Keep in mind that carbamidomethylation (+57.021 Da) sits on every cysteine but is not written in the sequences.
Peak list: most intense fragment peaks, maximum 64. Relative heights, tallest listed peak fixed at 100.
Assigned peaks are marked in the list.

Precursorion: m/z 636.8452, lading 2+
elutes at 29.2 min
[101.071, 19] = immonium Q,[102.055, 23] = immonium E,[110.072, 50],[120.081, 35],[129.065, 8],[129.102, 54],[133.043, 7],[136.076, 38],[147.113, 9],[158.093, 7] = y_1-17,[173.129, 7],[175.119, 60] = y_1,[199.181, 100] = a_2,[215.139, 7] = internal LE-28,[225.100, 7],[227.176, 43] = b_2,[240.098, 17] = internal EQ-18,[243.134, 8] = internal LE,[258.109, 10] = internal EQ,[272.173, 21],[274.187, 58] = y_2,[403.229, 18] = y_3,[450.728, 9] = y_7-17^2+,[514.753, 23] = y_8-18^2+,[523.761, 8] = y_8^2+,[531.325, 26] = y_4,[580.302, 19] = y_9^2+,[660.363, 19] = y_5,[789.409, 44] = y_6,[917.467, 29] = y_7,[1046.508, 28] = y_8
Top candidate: LLEQEEKEVR (prob. 99%)
Molecular formula: C54H93N15O20
Theoretical neutral mass: 1271.6721 Da
Precursor mass error: +2.9 ppm
Intensity explained: 71%
Cleavages seen: 9 of 9
Source protein: T-complex protein 1 subunit gamma (BN1205_043850, B9Q045)
Position in protein: 270-279
Organism: Toxoplasma gondii

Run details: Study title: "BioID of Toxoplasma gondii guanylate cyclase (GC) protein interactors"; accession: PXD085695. Organism(s): Toxoplasma gondii RH. Cleaved with trypsin. Spectrometer: Q Exactive.